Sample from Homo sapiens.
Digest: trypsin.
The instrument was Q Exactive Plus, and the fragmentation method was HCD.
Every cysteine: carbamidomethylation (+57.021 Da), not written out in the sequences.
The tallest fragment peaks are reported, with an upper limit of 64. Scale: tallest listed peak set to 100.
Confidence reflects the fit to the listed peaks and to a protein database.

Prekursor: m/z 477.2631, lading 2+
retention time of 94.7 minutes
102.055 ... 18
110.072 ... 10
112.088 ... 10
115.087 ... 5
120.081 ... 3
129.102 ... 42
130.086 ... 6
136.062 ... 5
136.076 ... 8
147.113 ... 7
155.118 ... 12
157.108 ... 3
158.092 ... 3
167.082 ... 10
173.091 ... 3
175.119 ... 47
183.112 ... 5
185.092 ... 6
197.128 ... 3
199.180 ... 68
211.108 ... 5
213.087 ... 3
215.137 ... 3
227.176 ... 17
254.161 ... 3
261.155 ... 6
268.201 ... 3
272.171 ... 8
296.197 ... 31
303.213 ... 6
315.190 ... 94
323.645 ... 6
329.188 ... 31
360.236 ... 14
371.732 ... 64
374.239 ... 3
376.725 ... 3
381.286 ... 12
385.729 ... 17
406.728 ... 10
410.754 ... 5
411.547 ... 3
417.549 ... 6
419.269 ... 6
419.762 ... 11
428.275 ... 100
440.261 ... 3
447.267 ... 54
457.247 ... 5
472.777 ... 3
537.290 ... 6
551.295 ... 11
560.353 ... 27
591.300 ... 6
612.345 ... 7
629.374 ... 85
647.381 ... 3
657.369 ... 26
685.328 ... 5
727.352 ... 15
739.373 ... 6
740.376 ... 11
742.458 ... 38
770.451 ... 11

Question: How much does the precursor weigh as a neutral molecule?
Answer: 952.512 Da, the result of (m/z minus 1.00728) times 2.

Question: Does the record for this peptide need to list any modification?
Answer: Yes. On the peptide: phosphorylation on S3.

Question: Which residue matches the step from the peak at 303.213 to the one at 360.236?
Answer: The spacing comes out at 57.023. That corresponds to glycine (G), residue mass 57.021.

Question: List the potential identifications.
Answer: LLS(+79.97)ISGKR (very strong, 99%)

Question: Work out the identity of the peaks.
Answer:
precursor-H3PO4^2	428.275
y6-H3PO4^2	315.190
y6-H3PO4	629.374
a2	199.180
y7-H3PO4^2	371.732
y4	447.267
y1	175.119
y7-H3PO4	742.458
b3-H3PO4	296.197
y5	560.353
b2	227.176
y6	727.352
y3	360.236
imm(R-NH3)	112.088
y2	303.213
y1-NH3	158.092
y1-H2O	157.108